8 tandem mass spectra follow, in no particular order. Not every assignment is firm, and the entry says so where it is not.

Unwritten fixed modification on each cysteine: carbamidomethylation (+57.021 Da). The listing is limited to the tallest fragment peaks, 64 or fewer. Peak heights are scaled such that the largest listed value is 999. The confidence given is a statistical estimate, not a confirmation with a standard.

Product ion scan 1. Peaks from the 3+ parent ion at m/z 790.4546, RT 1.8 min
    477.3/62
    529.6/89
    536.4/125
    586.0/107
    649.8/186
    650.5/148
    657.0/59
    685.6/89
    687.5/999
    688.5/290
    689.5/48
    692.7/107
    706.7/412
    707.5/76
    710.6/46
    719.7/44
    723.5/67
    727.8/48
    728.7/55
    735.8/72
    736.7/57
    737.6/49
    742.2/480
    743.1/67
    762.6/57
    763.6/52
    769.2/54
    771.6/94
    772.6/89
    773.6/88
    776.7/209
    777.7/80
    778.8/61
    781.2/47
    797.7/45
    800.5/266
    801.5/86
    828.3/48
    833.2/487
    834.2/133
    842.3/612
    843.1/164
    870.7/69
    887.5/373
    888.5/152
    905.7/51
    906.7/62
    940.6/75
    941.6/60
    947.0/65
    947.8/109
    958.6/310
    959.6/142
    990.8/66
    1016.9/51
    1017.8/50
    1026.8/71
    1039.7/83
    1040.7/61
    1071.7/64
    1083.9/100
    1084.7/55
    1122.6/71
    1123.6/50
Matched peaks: 477.3 = y5 | 687.5 = y7 +PL | 800.5 = y8 +L | 887.5 = y9 +S | 958.6 = y10 +A | 1071.7 = y11 +L | 536.4 = y11²⁺ | 657.0 = y13²⁺ +LQ | 529.6 = b10²⁺ | 586.0 = b11²⁺ +L | 649.8 = b12²⁺ +Q | 706.7 = b13²⁺ +L | 742.2 = b14²⁺ +A | 842.3 = b16²⁺ +SL | 990.8 = b19²⁺ +PLS | 1083.9 = b21²⁺ +AN(deam) | 940.6 = y10-H2O | 1039.7 = b10-H2O | 776.7 = b15-H2O²⁺ | 833.2 = b16-H2O²⁺ | 688.5 = y7 isotope | 801.5 = y8 isotope | 888.5 = y9 isotope | 959.6 = y10 isotope | 1040.7 = b10-H2O isotope
Potential peptides: {"LPAHMVPVVLLQLASLPLSAN(deam)GK": "90%"}
Matched intensity: 68%
Precursor neutral mass: 2368.342 Da

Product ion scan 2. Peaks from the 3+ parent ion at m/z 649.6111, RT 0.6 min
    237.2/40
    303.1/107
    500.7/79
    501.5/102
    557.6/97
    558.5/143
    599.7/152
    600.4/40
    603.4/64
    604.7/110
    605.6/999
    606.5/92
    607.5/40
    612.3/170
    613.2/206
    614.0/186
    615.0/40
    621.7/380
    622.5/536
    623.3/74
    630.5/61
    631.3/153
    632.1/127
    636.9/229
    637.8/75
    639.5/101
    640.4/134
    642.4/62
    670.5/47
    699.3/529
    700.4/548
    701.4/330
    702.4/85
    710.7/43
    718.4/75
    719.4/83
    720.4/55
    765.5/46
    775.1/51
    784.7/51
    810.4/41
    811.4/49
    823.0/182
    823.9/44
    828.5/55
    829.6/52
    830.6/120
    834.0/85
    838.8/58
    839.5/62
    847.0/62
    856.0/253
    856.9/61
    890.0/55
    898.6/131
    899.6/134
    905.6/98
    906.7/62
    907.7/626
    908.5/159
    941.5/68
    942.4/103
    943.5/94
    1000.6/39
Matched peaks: -
Potential peptides: no confident match
Precursor neutral mass: 1945.811 Da

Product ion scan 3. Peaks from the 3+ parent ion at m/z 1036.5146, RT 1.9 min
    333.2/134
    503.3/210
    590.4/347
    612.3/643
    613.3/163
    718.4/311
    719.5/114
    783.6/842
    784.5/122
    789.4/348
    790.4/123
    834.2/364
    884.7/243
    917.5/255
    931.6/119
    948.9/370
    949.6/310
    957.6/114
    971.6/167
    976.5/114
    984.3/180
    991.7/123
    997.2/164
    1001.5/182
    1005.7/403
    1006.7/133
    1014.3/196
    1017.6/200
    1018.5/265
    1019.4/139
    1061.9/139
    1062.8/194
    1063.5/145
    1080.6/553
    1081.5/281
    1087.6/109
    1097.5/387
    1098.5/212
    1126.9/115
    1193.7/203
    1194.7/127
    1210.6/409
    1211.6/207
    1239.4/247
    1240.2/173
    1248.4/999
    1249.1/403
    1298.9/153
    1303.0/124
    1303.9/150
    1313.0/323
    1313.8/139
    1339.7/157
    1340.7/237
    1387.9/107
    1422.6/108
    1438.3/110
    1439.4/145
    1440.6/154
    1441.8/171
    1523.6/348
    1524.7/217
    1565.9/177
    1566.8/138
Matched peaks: 333.2 = y3 +TGR | 503.3 = y5 +GL | 590.4 = y6 +S | 718.4 = y7 +Q | 789.4 = y8 +A | 917.5 = y9 +Q | 1080.6 = y10 +Y | 1193.7 = y11 +I | 1565.9 = y14 +PQF | 783.6 = y14²⁺ | 834.2 = y15²⁺ +T | 1005.7 = y18²⁺ +LET | 1248.4 = y22²⁺ | 1313.0 = y23²⁺ +E | 1441.8 = b13 | 1063.5 = y10-NH3 | 1239.4 = y22-H2O²⁺ | 884.7 = y16²⁺ or b16²⁺ | 948.9 = y17²⁺ or b17-H2O²⁺ | 1340.7 = y12 or b12 | 719.5 = y7 isotope | 790.4 = y8 isotope | 1194.7 = y11 isotope | 1566.8 = y14 isotope
Potential peptides: {"ELGSN(-nh3)EPFQLLETTPQFIYQAQSGLTGR": "45%", "ELGSNEPFQ(-nh3)LLETTPQFIYQAQSGLTGR": "20%"}
Precursor neutral mass: 3106.522 Da

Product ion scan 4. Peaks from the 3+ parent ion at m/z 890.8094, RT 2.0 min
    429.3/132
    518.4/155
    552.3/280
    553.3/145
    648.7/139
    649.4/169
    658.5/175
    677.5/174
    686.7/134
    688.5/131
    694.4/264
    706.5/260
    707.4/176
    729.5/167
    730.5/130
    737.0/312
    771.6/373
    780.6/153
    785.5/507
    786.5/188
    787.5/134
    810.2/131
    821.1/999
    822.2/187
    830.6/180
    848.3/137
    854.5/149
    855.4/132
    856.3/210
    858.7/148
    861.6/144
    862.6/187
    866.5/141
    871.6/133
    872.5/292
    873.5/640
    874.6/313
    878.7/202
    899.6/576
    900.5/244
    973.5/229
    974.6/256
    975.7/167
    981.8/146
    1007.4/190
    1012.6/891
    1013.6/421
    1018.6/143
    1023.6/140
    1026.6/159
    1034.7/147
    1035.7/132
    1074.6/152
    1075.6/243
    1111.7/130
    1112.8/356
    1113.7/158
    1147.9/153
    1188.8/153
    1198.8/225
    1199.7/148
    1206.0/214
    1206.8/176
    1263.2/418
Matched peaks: 688.5 = y6 | 785.5 = y7 +P | 899.6 = y8 +N | 1012.6 = y9 +I | 1111.7 = y10 +V | 1198.8 = y11 +S | 1007.4 = y19²⁺ | 1112.8 = y21²⁺ +PN | 658.5 = b6 | 737.0 = b14²⁺ | 780.6 = b15²⁺ +S | 429.3 = b4-H2O | 866.5 = b9-NH3 | 771.6 = b15-H2O²⁺ | 821.1 = b16-H2O²⁺ | 1206.0 = y23²⁺ or b23²⁺ | 786.5 = y7 isotope | 900.5 = y8 isotope | 1013.6 = y9 isotope | 1199.7 = y11 isotope
Potential peptides: {"LFSVPNPGAAE(me)DFLSVINPESLVIK": "75%", "LFSVPNPGAAED(me)FLSVINPESLVIK": "10%"}
Precursor neutral mass: 2669.406 Da

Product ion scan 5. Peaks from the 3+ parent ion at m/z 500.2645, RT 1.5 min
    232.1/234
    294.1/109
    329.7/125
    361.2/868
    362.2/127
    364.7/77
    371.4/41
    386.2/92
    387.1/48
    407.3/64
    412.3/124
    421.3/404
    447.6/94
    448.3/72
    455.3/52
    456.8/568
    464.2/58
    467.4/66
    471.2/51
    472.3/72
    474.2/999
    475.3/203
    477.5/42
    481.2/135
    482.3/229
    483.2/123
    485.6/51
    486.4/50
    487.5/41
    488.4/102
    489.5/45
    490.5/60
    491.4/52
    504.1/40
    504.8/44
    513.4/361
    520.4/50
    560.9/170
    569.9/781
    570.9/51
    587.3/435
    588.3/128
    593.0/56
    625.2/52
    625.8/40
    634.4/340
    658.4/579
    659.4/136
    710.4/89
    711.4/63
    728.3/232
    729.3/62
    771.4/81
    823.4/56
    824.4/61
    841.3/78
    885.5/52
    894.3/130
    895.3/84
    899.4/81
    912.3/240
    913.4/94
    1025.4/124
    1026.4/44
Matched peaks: 232.1 = y2 +GR | 361.2 = y3 +E | 474.2 = y4 +L | 587.3 = y5 +L | 294.1 = y5²⁺ | 658.4 = y6 +A | 329.7 = y6²⁺ | 771.4 = y7 +L | 386.2 = y7²⁺ | 593.0 = y11²⁺ | 728.3 = b7 | 364.7 = b7²⁺ | 841.3 = b8 +L | 421.3 = b8²⁺ | 912.3 = b9 +A | 456.8 = b9²⁺ | 1025.4 = b10 +L | 513.4 = b10²⁺ | 569.9 = b11²⁺ +L | 634.4 = b12²⁺ +E | 823.4 = b8-H2O | 824.4 = b8-NH3 | 412.3 = b8-H2O²⁺ | 447.6 = b9-H2O²⁺ | 560.9 = b11-H2O²⁺ | 362.2 = y3 isotope | 475.3 = y4 isotope | 588.3 = y5 isotope | 659.4 = y6 isotope | 729.3 = b7 isotope | 913.4 = b9 isotope | 1026.4 = b10 isotope
Potential peptides: {"(ac)-GNTGENLLALLEGR": "25%"}
Precursor neutral mass: 1497.772 Da

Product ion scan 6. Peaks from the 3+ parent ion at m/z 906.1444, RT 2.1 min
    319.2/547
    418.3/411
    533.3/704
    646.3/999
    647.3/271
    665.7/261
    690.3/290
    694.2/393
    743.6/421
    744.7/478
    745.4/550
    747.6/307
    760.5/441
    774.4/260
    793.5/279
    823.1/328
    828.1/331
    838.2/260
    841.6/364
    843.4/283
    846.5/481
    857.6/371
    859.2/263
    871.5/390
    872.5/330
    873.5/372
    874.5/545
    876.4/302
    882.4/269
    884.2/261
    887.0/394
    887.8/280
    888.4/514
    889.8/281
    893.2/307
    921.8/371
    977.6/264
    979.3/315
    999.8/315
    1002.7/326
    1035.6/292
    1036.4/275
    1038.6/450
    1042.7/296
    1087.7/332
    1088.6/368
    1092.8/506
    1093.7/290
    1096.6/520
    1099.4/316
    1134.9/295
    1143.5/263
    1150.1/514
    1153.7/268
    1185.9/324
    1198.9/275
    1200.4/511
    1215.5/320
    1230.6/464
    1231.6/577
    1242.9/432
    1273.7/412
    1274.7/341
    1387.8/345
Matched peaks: 319.2 = y3 +SGR | 418.3 = y4 +V | 533.3 = y5 +D | 745.4 = y7 +VL | 874.5 = y8 +E | 1002.7 = y9 +Q | 1230.6 = y11 +NN | 665.7 = y12²⁺ +V | 871.5 = y16²⁺ | 1092.8 = y20²⁺ | 760.5 = b7 | 873.5 = b8 +I | 1087.7 = b10 +TL | 1273.7 = b12 +GE | 694.2 = b13²⁺ +L | 743.6 = b14²⁺ +V | 857.6 = b16²⁺ +NN | 1242.9 = b23²⁺ | 646.3 = y6 or b6 | 921.8 = b17²⁺ or y17²⁺ | 1035.6 = y19²⁺ or b19²⁺ | 1274.7 = b12 isotope
Potential peptides: {"LTGFLNNITLGELVNNQEVLDVSGR via the M+1 peak": "75%", "LTGFLN(deam)NITLGELVNNQEVLDVSGR": "10%"}
Precursor neutral mass: 2715.411 Da (M+1 peak)

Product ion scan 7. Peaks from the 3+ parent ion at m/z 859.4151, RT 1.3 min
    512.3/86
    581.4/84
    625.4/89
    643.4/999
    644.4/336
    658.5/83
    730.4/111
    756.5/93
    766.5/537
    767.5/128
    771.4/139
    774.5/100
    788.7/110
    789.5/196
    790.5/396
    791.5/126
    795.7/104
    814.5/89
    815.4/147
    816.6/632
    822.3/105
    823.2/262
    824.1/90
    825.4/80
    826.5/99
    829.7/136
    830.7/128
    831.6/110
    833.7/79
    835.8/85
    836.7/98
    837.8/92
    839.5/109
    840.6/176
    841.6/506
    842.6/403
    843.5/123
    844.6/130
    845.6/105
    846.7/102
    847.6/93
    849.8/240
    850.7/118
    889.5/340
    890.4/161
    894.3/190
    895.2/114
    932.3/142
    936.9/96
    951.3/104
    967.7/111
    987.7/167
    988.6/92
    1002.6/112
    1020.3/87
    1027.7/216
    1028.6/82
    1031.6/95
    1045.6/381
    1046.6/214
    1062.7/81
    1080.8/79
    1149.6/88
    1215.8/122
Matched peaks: 643.4 = y6 | 790.5 = y7 +M(ox) | 889.5 = y8 +V | 1149.6 = y10 +EM | 766.5 = y14²⁺ | 823.2 = y15²⁺ +L | 951.3 = y17²⁺ +IE(me) | 1080.8 = y20²⁺ +TGT | 789.5 = b8 | 1045.6 = b10 +E(me)L | 844.6 = b16²⁺ | 967.7 = b18²⁺ +VM(ox) | 1215.8 = b23²⁺ | 625.4 = y6-H2O | 1002.6 = y9-H2O | 644.4 = y6 isotope | 791.5 = y7 isotope | 890.4 = y8 isotope | 1046.6 = b10 isotope
Potential peptides: {"TTDVTGTIE(me)LPEGVEMVM(ox)PGDNIK": "40%"}
Precursor neutral mass: 2575.223 Da

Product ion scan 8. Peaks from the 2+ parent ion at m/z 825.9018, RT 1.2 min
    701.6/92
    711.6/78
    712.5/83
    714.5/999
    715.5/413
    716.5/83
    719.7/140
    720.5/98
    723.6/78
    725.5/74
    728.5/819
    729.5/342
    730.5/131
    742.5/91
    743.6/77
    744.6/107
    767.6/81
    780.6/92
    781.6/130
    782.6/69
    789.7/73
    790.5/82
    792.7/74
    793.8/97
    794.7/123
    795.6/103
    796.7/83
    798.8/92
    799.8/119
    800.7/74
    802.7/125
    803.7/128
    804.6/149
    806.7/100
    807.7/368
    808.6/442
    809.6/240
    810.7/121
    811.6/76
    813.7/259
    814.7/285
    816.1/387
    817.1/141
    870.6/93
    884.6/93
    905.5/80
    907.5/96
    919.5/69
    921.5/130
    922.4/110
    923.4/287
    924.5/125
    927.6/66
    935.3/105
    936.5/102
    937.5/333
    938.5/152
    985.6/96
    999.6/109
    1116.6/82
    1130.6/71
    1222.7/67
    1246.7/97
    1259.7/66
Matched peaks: 714.5 = y6 | 813.7 = y7 +V | 870.6 = y8 +G | 985.6 = y9 +D | 781.6 = b6 | 937.5 = b8 +GV | 919.5 = b8-H2O | 715.5 = y6 isotope | 782.6 = b6 isotope | 938.5 = b8 isotope
Potential peptides: {"VLYE(me)M(ox)DGVPEELAR": "15%", "VLYEM(ox)DGVPE(me)ELAR": "5%", "VLYEM(ox)DGVPEE(me)LAR": "5%", "VLYEM(ox)D(me)GVPEELAR": "5%"}
Precursor neutral mass: 1649.789 Da

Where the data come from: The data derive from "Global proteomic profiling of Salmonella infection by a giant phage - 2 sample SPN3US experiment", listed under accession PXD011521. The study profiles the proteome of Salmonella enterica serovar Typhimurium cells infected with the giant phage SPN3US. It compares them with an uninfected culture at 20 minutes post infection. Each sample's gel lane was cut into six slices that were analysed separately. Protease for the digest: trypsin. MS/MS acquired on LTQ Orbitrap Velos. Fragment tolerance: 0.5 m/z.